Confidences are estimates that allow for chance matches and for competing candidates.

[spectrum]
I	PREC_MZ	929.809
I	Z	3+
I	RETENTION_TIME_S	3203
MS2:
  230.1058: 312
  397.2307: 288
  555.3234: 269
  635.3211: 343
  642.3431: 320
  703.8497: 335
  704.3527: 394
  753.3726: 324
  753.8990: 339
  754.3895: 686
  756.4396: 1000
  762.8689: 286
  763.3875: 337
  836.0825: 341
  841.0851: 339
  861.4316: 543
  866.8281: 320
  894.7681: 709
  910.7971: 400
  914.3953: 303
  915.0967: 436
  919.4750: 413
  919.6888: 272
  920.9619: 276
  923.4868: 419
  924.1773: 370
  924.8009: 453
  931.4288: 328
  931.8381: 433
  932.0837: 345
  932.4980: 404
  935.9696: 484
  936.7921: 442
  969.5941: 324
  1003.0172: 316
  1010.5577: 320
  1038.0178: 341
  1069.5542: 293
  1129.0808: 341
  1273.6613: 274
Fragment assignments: 756.4396 is y7, 1010.5577 is b9, 555.3234 is b10 2+ +V, 635.3211 is b11 2+ +C(cam), 703.8497 is b12 2+ +H, 861.4316 is b15 2+ +VTD, 704.3527 is b12 2+ 13C
Peptide matches:
- GPLQHHNLLVC(cam)HVTDFYPGSIQVR (0.90)
Formula: C125H191N37O34S
Share of listed intensity explained: 21%
Cleavages seen: 6 of 23
Organism: Homo sapiens
Order taken from the database: G1-L9, V13-D15, F16-Y17, P18-R24

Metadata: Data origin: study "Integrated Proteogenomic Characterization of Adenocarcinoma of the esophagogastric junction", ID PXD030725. Sample: Homo sapiens. The sample: material: esophagogastric junction tissue. Protease used: trypsin. The instrument in this experiment was autoflex.